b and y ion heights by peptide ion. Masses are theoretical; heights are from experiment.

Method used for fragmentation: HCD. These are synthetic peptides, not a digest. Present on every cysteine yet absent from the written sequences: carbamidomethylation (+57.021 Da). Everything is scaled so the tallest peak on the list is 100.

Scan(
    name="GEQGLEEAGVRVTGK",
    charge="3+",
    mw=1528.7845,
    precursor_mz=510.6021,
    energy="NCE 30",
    ions=[(147.113, 5, "y1"), (187.071, 36, "b2"), (204.134, 7, "y2"), (280.679, 1, "y5(2+)"), (305.182, 5, "y3"), (315.130, 7, "b3"), (330.214, 1, "y6(2+)"), (358.724, 7, "y7(2+)"), (372.151, 3, "b4"), (394.243, 19, "y8(2+)"), (404.250, 2, "y4"), (458.764, 28, "y9(2+)"), (485.235, 2, "b5"), (523.285, 48, "y10(2+)"), (560.352, 7, "y5"), (579.828, 23, "y11(2+)"), (608.338, 100, "y12(2+)"), (659.420, 4, "y6"), (672.367, 32, "y13(2+)"), (716.441, 21, "y7"), (787.478, 20, "y8"), (916.521, 13, "y9"), (1045.564, 8, "y10"), (1158.648, 1, "y11"), (1215.669, 1, "y12")]
)

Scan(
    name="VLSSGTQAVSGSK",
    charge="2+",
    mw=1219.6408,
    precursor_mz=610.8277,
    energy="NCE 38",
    ions=[(147.113, 14, "y1"), (213.160, 71, "b2"), (234.145, 11, "y2"), (291.166, 19, "y3"), (300.192, 9, "b3"), (378.198, 100, "y4"), (389.209, 2, "y8(2+)"), (477.267, 41, "y5"), (548.304, 51, "y6"), (676.362, 17, "y7"), (777.410, 15, "y8"), (834.432, 34, "y9"), (921.464, 33, "y10"), (1008.496, 93, "y11"), (1121.580, 8, "y12")]
)

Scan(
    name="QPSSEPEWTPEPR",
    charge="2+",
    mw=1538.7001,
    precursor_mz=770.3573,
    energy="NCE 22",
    ions=[(272.172, 18, "y2"), (401.214, 1, "y3"), (498.267, 44, "y4"), (506.248, 25, "y8(2+)"), (529.225, 7, "b5"), (570.770, 3, "y9(2+)"), (599.315, 48, "y5"), (657.802, 3, "y11(2+)"), (706.328, 4, "y12(2+)"), (755.321, 1, "b7"), (785.394, 14, "y6"), (914.437, 3, "y7"), (1011.489, 100, "y8"), (1140.532, 4, "y9"), (1227.564, 2, "y10"), (1268.543, 1, "b11"), (1314.596, 2, "y11")]
)

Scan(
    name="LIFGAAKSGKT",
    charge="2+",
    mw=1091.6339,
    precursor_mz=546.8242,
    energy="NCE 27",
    ions=[(120.066, 3, "y1"), (227.175, 61, "b2"), (248.160, 1, "y2"), (305.182, 1, "y3"), (331.695, 1, "y7(2+)"), (360.206, 3, "y8(2+)"), (374.244, 3, "b3"), (392.214, 3, "y4"), (431.265, 2, "b4"), (433.740, 91, "y9(2+)"), (487.295, 6, "b10(2+)"), (490.282, 15, "y10(2+)"), (502.302, 3, "b5"), (520.309, 5, "y5"), (573.340, 3, "b6"), (591.346, 11, "y6"), (662.383, 8, "y7"), (719.405, 35, "y8"), (788.466, 1, "b8"), (845.488, 1, "b9"), (866.473, 100, "y9"), (973.583, 2, "b10"), (979.557, 2, "y10")]
)

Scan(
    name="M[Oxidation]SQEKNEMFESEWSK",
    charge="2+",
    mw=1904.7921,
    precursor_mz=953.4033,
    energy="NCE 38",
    ions=[(147.113, 64, "y1"), (234.145, 100, "y2"), (235.075, 30, "b2"), (363.133, 47, "b3"), (420.224, 61, "y3"), (492.176, 21, "b4"), (636.299, 37, "y5"), (765.341, 25, "y6"), (912.410, 27, "y7"), (1286.536, 25, "y10")]
)

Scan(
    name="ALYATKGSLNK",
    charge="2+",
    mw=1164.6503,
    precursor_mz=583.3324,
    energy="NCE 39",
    ions=[(147.113, 33, "y1"), (185.128, 73, "b2"), (261.156, 45, "y2"), (323.698, 7, "y6(2+)"), (348.192, 42, "b3"), (374.240, 15, "y3"), (409.740, 16, "y8(2+)"), (419.229, 8, "b4"), (453.258, 1, "b9(2+)"), (461.272, 20, "y4"), (491.272, 30, "y9(2+)"), (518.293, 100, "y5"), (520.277, 3, "b5"), (547.814, 6, "y10(2+)"), (646.388, 49, "y6"), (648.372, 1, "b6"), (705.393, 4, "b7"), (747.436, 67, "y7"), (792.425, 4, "b8"), (818.473, 77, "y8"), (905.509, 1, "b9"), (981.536, 55, "y9"), (1019.552, 1, "b10"), (1094.620, 1, "y10")]
)

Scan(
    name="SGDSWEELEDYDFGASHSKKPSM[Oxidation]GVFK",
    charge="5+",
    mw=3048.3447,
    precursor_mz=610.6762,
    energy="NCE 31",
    ions=[(145.061, 8, "b2"), (147.113, 33, "y1"), (197.128, 19, "y3(2+)"), (260.088, 16, "b3"), (294.181, 16, "y2"), (347.120, 20, "b4"), (391.199, 6, "y7(2+)"), (492.926, 21, "y14(3+)"), (533.199, 7, "b5"), (541.949, 42, "y15(3+)"), (562.810, 6, "y10(2+)"), (580.291, 32, "y16(3+)"), (631.340, 8, "y11(2+)"), (634.645, 29, "y17(3+)"), (662.242, 20, "b6"), (672.988, 32, "y18(3+)"), (674.856, 23, "y12(2+)"), (716.002, 8, "y19(3+)"), (738.885, 100, "y14(2+)"), (781.391, 46, "y7"), (791.284, 35, "b7"), (812.419, 56, "y15(2+)"), (869.933, 58, "y16(2+)"), (904.368, 7, "b8"), (951.464, 20, "y17(2+)"), (1008.978, 15, "y18(2+)")]
)

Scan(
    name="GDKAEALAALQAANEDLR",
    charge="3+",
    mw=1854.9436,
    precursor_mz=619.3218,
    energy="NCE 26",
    ions=[(175.119, 6, "y1"), (288.203, 21, "y2"), (301.151, 1, "b3"), (323.661, 2, "y5(2+)"), (343.179, 2, "b7(2+)"), (359.180, 2, "y6(2+)"), (372.188, 3, "b4"), (378.698, 14, "b8(2+)"), (394.698, 5, "y7(2+)"), (403.230, 7, "y3"), (414.217, 29, "b9(2+)"), (458.728, 9, "y8(2+)"), (470.759, 15, "b10(2+)"), (501.230, 4, "b5"), (515.270, 5, "y9(2+)"), (532.273, 10, "y4"), (534.788, 10, "b11(2+)"), (570.306, 12, "b12(2+)"), (572.267, 9, "b6"), (586.307, 1, "y11(2+)"), (605.825, 2, "b13(2+)"), (646.315, 41, "y5"), (685.352, 21, "b7"), (717.353, 77, "y6"), (727.368, 1, "b15(2+)"), (756.389, 34, "b8"), (788.390, 100, "y7"), (827.426, 95, "b9"), (916.448, 56, "y8"), (940.510, 21, "b10"), (1029.532, 7, "y9"), (1068.568, 4, "b11"), (1100.569, 3, "y10"), (1139.605, 2, "b12")]
)

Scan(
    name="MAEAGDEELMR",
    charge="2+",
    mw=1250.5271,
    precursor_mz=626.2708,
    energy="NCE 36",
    ions=[(175.119, 46, "y1"), (203.085, 60, "b2"), (306.159, 16, "y2"), (332.127, 28, "b3"), (419.243, 26, "y3"), (548.286, 26, "y4"), (677.329, 64, "y5"), (792.356, 17, "y6"), (849.377, 86, "y7"), (920.414, 100, "y8"), (1049.457, 56, "y9"), (1120.494, 32, "y10")]
)

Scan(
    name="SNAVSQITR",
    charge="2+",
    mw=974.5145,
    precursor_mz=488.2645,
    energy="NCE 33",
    ions=[(175.119, 27, "y1"), (202.082, 19, "b2"), (273.119, 15, "b3"), (276.167, 5, "y2"), (389.251, 6, "y3"), (517.309, 11, "y4"), (604.341, 100, "y5"), (703.410, 60, "y6"), (774.447, 28, "y7")]
)